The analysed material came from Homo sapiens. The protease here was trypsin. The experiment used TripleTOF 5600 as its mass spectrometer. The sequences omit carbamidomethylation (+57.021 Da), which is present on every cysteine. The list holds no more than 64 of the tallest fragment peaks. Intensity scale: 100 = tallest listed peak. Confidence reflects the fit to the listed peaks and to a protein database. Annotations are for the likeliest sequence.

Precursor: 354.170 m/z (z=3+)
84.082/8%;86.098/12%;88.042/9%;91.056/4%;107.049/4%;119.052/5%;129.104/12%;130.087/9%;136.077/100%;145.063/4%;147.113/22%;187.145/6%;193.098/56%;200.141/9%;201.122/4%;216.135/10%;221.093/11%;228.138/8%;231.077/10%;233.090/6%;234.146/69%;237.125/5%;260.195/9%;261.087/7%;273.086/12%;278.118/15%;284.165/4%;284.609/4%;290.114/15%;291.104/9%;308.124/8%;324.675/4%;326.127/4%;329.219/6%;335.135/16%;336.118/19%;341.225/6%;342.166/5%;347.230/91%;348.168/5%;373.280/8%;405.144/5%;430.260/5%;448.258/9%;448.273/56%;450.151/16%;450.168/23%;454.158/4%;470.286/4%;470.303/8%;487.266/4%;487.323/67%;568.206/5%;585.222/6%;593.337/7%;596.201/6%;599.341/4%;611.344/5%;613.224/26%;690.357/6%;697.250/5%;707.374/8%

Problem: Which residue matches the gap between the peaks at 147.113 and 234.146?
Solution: A gap of 87.033 fits serine (S), residue mass 87.032.

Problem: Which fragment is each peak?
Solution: K-NH3 immonium at 84.082; L/I immonium at 86.098; y1-H2O at 129.104; y1-NH3 at 130.087; Y immonium at 136.077; a2 at 145.063; y1 at 147.113; int GY-CO at 193.098; int LS at 201.122; y2-H2O at 216.135; int GY at 221.093; y2 at 234.146; a3 at 308.124; y3-H2O at 329.219; int GYN at 335.135; b3 at 336.118; y3 at 347.230; parent-H2O^3 at 348.168; y4-H2O at 430.260; y4 at 448.273; b4 at 450.168; y5-H2O at 593.337; b5-NH3 at 596.201; y5 at 611.344; b5 at 613.224; b6-NH3 at 697.250; y6-H2O at 707.374

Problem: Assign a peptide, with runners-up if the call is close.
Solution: DGYNYTLSK
Probability: 99%

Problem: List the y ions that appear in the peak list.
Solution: y1, y2, y3, y4 and y5.

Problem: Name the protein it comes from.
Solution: Protein S100-A11 (S100A11, P31949), residues 28 to 36.

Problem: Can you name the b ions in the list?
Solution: b3, b4 and b5.